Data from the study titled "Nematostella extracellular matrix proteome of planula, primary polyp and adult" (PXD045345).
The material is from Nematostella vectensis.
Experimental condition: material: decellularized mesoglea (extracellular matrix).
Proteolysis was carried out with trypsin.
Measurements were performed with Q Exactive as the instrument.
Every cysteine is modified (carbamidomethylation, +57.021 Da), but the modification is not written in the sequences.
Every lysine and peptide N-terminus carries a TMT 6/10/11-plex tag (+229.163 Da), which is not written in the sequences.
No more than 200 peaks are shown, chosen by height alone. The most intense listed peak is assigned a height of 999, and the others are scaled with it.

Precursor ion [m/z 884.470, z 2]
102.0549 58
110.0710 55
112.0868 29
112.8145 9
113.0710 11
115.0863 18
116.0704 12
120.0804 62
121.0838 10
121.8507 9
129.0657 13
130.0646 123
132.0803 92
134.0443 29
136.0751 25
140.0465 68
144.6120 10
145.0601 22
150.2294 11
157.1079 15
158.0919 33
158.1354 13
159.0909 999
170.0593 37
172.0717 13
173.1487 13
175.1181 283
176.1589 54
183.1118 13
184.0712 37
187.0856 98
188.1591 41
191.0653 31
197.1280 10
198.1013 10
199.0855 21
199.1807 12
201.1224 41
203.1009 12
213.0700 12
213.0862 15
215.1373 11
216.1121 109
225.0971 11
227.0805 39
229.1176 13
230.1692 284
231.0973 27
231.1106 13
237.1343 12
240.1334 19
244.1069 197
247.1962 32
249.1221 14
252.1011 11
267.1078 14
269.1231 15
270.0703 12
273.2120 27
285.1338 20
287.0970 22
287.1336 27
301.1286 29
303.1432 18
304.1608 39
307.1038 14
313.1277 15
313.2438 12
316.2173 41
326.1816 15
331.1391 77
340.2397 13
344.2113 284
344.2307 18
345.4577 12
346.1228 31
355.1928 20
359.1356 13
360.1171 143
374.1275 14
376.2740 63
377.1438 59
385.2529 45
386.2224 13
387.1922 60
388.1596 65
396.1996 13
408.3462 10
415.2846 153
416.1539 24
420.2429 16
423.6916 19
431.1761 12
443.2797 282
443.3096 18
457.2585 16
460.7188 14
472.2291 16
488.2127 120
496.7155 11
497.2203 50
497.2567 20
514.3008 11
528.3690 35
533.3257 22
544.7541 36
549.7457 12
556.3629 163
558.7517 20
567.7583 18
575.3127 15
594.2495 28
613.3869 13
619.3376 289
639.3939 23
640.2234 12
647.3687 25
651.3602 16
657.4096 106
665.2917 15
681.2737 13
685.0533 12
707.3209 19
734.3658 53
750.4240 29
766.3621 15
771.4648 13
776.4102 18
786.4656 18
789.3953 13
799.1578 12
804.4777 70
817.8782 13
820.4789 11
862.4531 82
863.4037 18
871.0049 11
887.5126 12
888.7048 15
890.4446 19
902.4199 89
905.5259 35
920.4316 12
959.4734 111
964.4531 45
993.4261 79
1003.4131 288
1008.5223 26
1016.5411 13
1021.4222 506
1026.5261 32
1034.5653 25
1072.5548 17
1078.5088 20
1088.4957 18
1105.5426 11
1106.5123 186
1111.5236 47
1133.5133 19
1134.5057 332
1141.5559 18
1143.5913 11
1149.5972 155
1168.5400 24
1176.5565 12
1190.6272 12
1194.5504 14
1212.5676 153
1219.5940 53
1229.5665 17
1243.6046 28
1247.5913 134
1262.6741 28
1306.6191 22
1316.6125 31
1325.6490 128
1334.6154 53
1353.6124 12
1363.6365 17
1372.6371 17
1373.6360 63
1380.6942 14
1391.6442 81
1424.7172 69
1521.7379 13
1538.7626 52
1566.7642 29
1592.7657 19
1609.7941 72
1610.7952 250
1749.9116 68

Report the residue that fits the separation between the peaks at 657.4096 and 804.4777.
Gap: 147.0681 | Match: phenylalanine (F) | Residue mass: 147.0684

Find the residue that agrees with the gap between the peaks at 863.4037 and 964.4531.
Subtraction gives 101.0494, which matches the residue mass of threonine (T) (101.0477).

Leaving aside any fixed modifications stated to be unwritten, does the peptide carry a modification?
Negative.

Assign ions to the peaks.
175.1181 is y1 | 304.1608 is y2 | 619.3376 is y5 | 734.3658 is y6 | 863.4037 is y7 | 964.4531 is y8 | 1111.5236 is y9 | 1212.5676 is y10 | 1325.6490 is y11 | 1424.7172 is y12 | 344.2113 is b1 | 443.2797 is b2 | 556.3629 is b3 | 657.4096 is b4 | 804.4777 is b5 | 905.5259 is b6 | 1034.5653 is b7 | 1149.5972 is b8 | 1262.6741 is b9 | 157.1079 is y1-H2O | 158.0919 is y1-NH3 | 287.1336 is y2-NH3 | 387.1922 is y3-H2O | 423.6916 is y7-NH3^2+ | 1194.5504 is y10-H2O | 639.3939 is b4-H2O | 786.4656 is b5-H2O | 887.5126 is b6-H2O | 316.2173 is a1 | 415.2846 is a2 | 528.3690 is a3 | 346.1228 is int(TED) | 102.0549 is immonium E | 112.0868 is immonium R-NH3 | 120.0804 is immonium F | 230.1692 is cleaved tag | 121.0838 is immonium F isotope

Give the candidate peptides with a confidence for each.
NVITFTEDITTER
Match confidence: almost certain
Other possibilities: none